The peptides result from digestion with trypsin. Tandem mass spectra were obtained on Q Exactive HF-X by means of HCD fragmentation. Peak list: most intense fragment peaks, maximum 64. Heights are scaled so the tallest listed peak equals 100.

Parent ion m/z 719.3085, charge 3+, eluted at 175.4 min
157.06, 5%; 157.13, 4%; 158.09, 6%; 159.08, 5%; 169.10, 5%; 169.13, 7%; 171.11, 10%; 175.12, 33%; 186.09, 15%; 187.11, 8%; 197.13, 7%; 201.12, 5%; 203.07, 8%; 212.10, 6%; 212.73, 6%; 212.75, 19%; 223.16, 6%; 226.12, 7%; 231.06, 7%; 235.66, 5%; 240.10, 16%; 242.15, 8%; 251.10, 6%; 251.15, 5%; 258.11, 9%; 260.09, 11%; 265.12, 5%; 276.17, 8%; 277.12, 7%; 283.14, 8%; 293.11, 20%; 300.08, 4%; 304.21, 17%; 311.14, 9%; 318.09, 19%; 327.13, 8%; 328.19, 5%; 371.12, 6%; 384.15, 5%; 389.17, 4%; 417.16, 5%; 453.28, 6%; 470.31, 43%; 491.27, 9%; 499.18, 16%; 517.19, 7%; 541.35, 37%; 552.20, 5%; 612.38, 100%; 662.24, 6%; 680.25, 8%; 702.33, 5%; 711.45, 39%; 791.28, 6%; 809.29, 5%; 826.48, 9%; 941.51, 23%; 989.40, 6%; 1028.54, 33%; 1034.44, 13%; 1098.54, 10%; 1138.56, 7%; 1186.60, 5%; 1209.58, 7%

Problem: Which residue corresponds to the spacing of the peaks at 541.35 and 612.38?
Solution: The gap is 71.03, which matches alanine (A), residue mass 71.04.

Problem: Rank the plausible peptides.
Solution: EQSGDYEC[+58.0055]SASN[+0.9840]DVAAPVVR
Estimated probability: 0.99

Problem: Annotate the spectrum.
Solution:
- 175.12: y1
- 470.31: y4
- 235.66: y4++
- 541.35: y5
- 612.38: y6
- 711.45: y7
- 826.48: y8
- 941.51: y9
- 1028.54: y10
- 1186.60: y12
- 258.11: b2
- 517.19: b5
- 680.25: b6
- 809.29: b7
- 158.09: y1-NH3
- 453.28: y4-NH3
- 240.10: b2-H2O
- 327.13: b3-H2O
- 384.15: b4-H2O
- 499.18: b5-H2O
- 662.24: b6-H2O
- 791.28: b7-H2O
- 159.08: int(SA)
- 169.10: int(AP)
- 169.13: int(PV-CO)
- 171.11: int(VA)
- 197.13: int(PV)
- 203.07: int(SN[+0.9840])
- 231.06: int(N[+0.9840]D)
- 242.15: int(VAA)
- 260.09: int(SGD)
- 265.12: int(YE-CO)
- 293.11: int(YE)
- 300.08: int(SN[+0.9840]D-H2O)
- 318.09: int(SN[+0.9840]D)
- 417.16: int(SN[+0.9840]DV)

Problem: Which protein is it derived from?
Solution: Neurotrimin (NTM, A0A8I3X5W0, Callithrix jacchus), residues 245 to 264.